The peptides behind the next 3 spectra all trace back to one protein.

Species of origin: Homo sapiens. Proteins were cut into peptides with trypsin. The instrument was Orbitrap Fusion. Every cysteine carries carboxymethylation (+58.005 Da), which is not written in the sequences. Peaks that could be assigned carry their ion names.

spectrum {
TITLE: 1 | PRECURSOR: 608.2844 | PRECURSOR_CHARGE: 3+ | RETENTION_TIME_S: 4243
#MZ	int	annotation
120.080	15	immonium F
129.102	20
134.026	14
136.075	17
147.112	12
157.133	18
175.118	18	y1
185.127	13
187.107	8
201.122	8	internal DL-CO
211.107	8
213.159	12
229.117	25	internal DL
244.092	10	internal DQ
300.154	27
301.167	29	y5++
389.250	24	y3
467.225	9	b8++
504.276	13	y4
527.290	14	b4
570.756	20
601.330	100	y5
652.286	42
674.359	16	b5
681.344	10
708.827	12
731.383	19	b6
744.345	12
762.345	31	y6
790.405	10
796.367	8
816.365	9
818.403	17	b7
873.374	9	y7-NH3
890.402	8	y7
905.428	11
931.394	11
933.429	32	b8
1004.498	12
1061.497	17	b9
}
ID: LRQEFGSDQCPDLTR (very strong)

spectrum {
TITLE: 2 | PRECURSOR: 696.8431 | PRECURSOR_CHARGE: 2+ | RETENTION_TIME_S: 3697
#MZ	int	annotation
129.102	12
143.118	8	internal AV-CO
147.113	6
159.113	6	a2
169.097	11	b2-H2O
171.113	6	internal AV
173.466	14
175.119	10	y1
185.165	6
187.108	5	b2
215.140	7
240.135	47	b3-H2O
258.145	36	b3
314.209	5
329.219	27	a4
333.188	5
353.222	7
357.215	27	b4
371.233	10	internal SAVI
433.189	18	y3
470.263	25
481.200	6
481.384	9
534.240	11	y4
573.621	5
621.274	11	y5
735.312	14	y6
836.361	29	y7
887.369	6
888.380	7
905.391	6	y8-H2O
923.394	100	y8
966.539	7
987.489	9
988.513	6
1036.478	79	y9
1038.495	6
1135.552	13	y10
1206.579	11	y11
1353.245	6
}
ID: VSAVISTNSTPCR (very strong)

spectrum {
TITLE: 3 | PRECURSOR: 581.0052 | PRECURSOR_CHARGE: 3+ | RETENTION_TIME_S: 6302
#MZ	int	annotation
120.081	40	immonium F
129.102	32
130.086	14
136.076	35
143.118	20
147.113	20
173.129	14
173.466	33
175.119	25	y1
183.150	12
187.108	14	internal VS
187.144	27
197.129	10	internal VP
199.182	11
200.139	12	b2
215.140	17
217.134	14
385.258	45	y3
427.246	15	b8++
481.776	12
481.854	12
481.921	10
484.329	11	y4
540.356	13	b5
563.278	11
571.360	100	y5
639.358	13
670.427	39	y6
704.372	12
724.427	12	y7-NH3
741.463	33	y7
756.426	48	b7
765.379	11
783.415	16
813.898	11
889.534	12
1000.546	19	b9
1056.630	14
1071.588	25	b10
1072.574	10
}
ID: KALNISEPFAVSVPLR (very strong)

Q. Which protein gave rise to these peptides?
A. Rho GTPase-activating protein 31 (ARHGAP31, Q2M1Z3).

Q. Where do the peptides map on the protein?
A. LRQEFGSDQCPDLTR (67-81), KALNISEPFAVSVPLR (482-497), VSAVISTNSTPCR (498-510).

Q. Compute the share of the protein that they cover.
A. Coverage 3% (44/1444 residues).